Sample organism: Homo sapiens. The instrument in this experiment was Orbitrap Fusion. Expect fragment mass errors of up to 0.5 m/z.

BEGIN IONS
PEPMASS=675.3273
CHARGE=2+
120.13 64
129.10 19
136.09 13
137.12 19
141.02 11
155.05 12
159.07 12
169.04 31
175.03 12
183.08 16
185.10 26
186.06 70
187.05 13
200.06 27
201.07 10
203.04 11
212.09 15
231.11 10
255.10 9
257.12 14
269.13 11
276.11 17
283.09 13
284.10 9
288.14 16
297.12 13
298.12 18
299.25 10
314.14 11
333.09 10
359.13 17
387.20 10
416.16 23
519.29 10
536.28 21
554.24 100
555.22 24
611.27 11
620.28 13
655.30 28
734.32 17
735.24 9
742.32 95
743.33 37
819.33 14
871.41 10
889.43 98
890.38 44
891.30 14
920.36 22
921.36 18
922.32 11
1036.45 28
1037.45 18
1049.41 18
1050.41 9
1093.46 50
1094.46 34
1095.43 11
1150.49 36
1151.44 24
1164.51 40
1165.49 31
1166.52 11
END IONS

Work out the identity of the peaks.
F immonium 120.13
b2-NH3 169.04
y1 185.10
b2 186.06
y2-NH3 255.10
b3 257.12
b4-NH3 297.12
b4 314.14
y6-H2O 536.28
y6 554.24
y6 isotope 555.22
y7 655.30
y8 742.32
y8 isotope 743.33
y9-H2O 871.41
y9 889.43
y9 isotope 890.38
y10 1036.45
y10 isotope 1037.45
y11 1093.46
y11 isotope 1094.46
y12 1164.51

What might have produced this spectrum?
GQAGFFSTPGGASR[+10.0083] (confidence 99%)

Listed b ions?
b2, b3 and b4.

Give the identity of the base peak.
What appears at m/z 554.24 is y6, namely the last 6 residues (PGGASR), charge 1+.